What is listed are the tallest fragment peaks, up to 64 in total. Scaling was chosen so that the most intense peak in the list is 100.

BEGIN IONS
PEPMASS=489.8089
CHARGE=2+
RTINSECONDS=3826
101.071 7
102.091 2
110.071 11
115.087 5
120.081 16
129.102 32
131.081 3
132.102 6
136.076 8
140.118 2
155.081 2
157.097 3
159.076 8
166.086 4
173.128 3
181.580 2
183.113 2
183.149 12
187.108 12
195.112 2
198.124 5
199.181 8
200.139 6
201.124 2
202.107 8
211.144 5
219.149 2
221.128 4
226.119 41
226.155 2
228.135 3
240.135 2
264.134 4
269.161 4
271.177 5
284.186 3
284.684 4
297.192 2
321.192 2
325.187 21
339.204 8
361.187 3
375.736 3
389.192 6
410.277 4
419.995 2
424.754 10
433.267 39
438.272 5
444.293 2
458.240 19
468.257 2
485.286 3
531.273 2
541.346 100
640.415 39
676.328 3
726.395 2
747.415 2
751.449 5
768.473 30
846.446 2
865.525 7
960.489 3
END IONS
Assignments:
y1+ +L	132.102
y4+ +GRV	444.293
y5+ +P	541.346
y5++	271.177
y6+ +V	640.415
y7+ +Q	768.473
y8+ +P	865.525
y8++	433.267
b2+ +LP	211.144
b3+ +Q	339.204
b4+ +V	438.272
y7-NH3+	751.449
y8-NH3++	424.754
b3-H2O+	321.192
a2+	183.149
a4+	410.277
PG internal	155.081
PQ-CO internal	198.124
QV-CO internal	200.139
PQ internal	226.119
QV internal	228.135
PQV internal	325.187
imm(Q)	101.071
Candidate: LPQVPGRVL, 99%
Modifications: none | Chemical formula: C45H79N13O11 | Mass error: +1.1 ppm | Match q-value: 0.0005 | Neutral mass: 977.603 Da

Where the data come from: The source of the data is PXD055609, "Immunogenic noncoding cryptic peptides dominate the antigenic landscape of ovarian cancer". This one is from Homo sapiens. Conditions of this sample: clinical group: metastatic ovarian cancer; extract: HLA class I immunopeptidome. Digestion: none; peptides measured without protease treatment. Precursors were fragmented using HCD; instrument: Orbitrap Eclipse.